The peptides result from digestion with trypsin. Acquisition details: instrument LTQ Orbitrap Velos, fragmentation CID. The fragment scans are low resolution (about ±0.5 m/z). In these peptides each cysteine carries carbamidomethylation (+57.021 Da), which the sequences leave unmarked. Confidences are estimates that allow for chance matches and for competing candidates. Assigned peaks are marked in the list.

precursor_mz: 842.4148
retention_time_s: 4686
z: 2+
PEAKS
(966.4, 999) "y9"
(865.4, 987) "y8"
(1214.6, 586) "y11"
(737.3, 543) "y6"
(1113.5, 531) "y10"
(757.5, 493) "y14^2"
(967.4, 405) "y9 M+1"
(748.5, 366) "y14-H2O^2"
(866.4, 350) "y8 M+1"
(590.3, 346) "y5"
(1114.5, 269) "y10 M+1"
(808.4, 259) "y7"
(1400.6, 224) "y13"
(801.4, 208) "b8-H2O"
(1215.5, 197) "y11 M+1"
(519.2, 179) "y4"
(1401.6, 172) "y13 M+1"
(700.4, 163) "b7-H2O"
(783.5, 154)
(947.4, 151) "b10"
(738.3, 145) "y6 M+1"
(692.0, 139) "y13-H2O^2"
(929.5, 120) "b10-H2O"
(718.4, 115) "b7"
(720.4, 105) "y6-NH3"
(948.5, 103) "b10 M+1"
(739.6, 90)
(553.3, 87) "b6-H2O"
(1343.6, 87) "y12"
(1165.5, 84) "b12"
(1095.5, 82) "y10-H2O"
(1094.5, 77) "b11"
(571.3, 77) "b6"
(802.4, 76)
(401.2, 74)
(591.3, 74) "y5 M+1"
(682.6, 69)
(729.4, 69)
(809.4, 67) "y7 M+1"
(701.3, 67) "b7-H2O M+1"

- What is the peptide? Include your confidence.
  VALGETFTGAFANEEK
Confidence in the match: 99%
Could also be: none

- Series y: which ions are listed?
  y4, y5, y6, y7, y8, y9, y10, y11, y12, y13 and y14.